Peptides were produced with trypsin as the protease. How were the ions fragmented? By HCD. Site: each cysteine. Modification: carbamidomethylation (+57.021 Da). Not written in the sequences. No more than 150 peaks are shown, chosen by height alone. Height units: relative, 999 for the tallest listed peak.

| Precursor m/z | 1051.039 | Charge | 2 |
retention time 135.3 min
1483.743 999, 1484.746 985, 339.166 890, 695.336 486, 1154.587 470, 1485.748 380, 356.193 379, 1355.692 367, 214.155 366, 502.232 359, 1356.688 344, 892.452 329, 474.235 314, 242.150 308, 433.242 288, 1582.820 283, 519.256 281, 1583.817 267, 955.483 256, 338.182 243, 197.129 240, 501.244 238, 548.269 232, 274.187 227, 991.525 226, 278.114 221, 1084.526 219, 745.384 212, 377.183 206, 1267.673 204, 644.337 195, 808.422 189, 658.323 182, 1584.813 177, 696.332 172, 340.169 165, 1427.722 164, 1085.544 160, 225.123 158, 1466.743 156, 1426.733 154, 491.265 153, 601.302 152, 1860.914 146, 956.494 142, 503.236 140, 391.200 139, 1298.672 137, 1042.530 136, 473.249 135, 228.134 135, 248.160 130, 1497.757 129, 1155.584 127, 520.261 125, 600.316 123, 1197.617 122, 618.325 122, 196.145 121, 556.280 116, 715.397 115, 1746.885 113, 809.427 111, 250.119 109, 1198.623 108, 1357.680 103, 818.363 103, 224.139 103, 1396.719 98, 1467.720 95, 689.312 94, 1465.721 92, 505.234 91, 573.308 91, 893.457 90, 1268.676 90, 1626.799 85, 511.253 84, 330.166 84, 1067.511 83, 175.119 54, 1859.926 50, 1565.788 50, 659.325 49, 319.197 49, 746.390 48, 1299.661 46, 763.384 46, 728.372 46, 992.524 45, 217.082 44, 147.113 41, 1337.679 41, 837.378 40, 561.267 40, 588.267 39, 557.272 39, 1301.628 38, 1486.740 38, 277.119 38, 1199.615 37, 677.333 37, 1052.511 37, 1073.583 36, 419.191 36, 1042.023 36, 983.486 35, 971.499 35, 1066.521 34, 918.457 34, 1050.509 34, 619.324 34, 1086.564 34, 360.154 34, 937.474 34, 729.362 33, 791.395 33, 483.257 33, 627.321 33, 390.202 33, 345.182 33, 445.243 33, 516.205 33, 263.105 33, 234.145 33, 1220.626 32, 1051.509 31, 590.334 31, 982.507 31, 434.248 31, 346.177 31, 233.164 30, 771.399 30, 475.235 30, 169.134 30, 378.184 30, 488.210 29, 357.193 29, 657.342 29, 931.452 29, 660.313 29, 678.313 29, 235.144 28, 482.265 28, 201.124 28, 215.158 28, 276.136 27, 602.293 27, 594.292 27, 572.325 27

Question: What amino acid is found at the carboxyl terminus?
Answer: Lysine, K.

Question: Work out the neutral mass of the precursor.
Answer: Taking the proton mass 1.00728 off the m/z and then multiplying by 2 gives 2100.063 Da.

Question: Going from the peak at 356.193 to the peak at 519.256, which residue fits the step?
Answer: The separation is 163.063, consistent with tyrosine (Y) at residue mass 163.063.

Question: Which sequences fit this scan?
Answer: QINYVGAGTIEFIFDNATK
Confidence in the match: near certain, 99%
Not ruled out: none

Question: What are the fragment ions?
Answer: 147.113 = y1 +K; 248.160 = y2 +T; 319.197 = y3 +A; 433.242 = y4 +N; 548.269 = y5 +D; 695.336 = y6 +F; 808.422 = y7 +I; 955.483 = y8 +F; 1084.526 = y9 +E; 1197.617 = y10 +I; 1298.672 = y11 +T; 1355.692 = y12 +G; 1426.733 = y13 +A; 1483.743 = y14 +G; 1582.820 = y15 +V; 1859.926 = y17 +NY; 242.150 = b2 +QI; 356.193 = b3 +N; 519.256 = b4 +Y; 618.325 = b5 +V; 677.333 = y6-H2O; 678.313 = y6-NH3; 791.395 = y7-NH3; 937.474 = y8-H2O; 1066.521 = y9-H2O; 1067.511 = y9-NH3; 1337.679 = y12-H2O; 1465.721 = y14-H2O; 1565.788 = y15-NH3; 224.139 = b2-H2O; 225.123 = b2-NH3; 338.182 = b3-H2O; 339.166 = b3-NH3; 501.244 = b4-H2O; 502.232 = b4-NH3; 600.316 = b5-H2O; 601.302 = b5-NH3; 657.342 = b6-H2O; 658.323 = b6-NH3; 728.372 = b7-H2O; 729.362 = b7-NH3; 214.155 = a2; 491.265 = a4; 590.334 = a5; 1042.023 = precursor-H2O++; 1042.530 = precursor-NH3++; 228.134 = internal IN; 250.119 = internal NY-CO; 263.105 = internal FD; 277.119 = internal EF; 278.114 = internal NY; 377.183 = internal NYV; 390.202 = internal IEF; 391.200 = internal INY; 215.158 = a2 M+1; 340.169 = b3-NH3 M+1; 357.193 = b3 M+1; 378.184 = internal NYV M+1; 434.248 = y4 M+1; 503.236 = b4-NH3 M+1; 520.261 = b4 M+1; 619.324 = b5 M+1; 659.325 = b6-NH3 M+1; 809.427 = y7 M+1; 956.494 = y8 M+1; 1198.623 = y10 M+1; 1199.615 = y10 M+2; 1356.688 = y12 M+1; 1357.680 = y12 M+2; 1484.746 = y14 M+1; 1485.748 = y14 M+2; 1486.740 = y14 M+3; 1583.817 = y15 M+1; 1584.813 = y15 M+2
Probably mixed in: TDLFETEIYVFTPTGDVR (2+, m/z 1052.02): 175.119 = y1; 217.082 = b2; 274.187 = y2; 330.166 = b3; 644.337 = y6; 745.384 = y7; 892.452 = y8; 991.525 = y9; 1154.587 = y10; 1267.673 = y11; 1396.719 = y12; 1497.757 = y13; 1626.799 = y14